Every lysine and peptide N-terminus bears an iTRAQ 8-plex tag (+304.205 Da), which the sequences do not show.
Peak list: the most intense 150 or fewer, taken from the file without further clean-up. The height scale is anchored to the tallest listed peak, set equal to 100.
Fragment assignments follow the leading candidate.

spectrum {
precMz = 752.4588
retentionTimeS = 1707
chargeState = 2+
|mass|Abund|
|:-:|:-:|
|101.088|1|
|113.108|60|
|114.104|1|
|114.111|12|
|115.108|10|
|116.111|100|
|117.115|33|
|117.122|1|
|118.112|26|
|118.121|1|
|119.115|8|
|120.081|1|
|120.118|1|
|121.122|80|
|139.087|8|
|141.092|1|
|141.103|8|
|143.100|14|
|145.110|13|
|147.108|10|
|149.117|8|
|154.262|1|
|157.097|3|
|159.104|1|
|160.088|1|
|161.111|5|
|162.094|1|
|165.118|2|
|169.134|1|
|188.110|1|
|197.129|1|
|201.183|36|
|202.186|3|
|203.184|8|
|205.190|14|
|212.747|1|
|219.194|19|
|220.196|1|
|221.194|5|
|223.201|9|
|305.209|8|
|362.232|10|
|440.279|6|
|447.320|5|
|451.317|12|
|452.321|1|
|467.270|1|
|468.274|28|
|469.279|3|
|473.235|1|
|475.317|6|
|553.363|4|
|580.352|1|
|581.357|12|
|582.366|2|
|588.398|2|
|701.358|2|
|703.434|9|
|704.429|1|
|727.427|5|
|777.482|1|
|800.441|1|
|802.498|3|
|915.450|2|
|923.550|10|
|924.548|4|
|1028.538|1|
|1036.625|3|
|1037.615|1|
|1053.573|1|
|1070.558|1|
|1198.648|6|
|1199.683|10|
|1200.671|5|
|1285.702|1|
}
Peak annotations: y1 (451.317), y2 (580.352), y3 (727.427), y5 (923.550), y6 (1036.625), b1 (468.274), b2 (581.357), b4 (777.482), b6 (1053.573), a1 (440.279), a2 (553.363), internal-PVFE (473.235), intact tag (305.209), tag reporter (113.108), tag reporter (114.104), tag reporter (114.111), tag reporter (115.108), tag reporter (116.111), tag reporter (117.115), tag reporter (117.122), tag reporter (118.112), tag reporter (118.121), tag reporter (119.115), tag reporter (120.118), tag reporter (121.122), y1+i (452.321), b1+i (469.279), y5+i (924.548)
Candidate sequences:
- YLPVFEK - 0.90
Share of listed intensity explained: 64%; Backbone bonds with an ion: 5 of 6; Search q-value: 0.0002; Taxon: Acanthochromis polyacanthus

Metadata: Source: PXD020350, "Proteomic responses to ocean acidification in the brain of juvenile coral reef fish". The material is from Acanthochromis polyacanthus. Recorded for this sample: material: whole brain; time: juvenile, 5 weeks old; extract: protein, tryptic peptides, SCX fractionated; mixed channels: control and elevated CO2 (short-term, long-term, inter-generational) for sensitive and tolerant parental phenotypes. The proteins had been digested by trypsin. Instrument = Q Exactive HF.